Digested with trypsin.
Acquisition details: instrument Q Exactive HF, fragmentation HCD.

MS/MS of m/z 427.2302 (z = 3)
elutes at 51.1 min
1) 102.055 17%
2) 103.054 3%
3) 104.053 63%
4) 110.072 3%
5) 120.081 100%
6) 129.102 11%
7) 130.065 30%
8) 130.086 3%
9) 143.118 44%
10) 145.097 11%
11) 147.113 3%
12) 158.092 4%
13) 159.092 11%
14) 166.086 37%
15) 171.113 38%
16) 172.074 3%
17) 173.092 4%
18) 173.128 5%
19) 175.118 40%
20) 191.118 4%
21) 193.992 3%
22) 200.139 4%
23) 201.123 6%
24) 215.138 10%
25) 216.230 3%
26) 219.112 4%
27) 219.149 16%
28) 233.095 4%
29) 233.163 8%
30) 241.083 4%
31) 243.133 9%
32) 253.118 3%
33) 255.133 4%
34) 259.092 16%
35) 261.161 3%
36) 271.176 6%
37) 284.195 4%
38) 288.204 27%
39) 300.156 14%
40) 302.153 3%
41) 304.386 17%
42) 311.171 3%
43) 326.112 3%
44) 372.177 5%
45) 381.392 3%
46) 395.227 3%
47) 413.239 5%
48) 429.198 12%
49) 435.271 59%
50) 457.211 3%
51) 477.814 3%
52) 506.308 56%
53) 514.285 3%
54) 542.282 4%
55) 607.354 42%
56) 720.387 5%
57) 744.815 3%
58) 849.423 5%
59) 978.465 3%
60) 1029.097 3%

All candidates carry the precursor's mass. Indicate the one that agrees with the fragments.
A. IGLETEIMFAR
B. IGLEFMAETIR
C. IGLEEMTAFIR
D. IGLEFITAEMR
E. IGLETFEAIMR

C

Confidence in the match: high, 99%
Peak assignments:
- y(1), 175.118
- y(2), 288.204
- y(3), 435.271
- y(4), 506.308
- y(5), 607.354
- b(2), 171.113
- b(3), 284.195
- b(4), 413.239
- b(5), 542.282
- y(1)-NH3, 158.092
- y(2)-NH3, 271.176
- y(6)-H2O, 720.387
- y(7)-H2O, 849.423
- y(8)-H2O, 978.465
- b(4)-H2O, 395.227
- a(2), 143.118
- a(5), 514.285
- int. TA-CO, 145.097
- int. TA, 173.092
- int. AF-CO, 191.118
- int. LE-CO, 215.138
- int. AF, 219.112
- int. MT, 233.095
- int. FI-CO, 233.163
- int. EE-H2O, 241.083
- int. LE, 243.133
- int. EE, 259.092
- int. FI, 261.161
- int. GLE, 300.156
- int. LEE, 372.177
- int. GLEE, 429.198
- imm. E, 102.055
- imm. M, 104.053
- imm. F, 120.081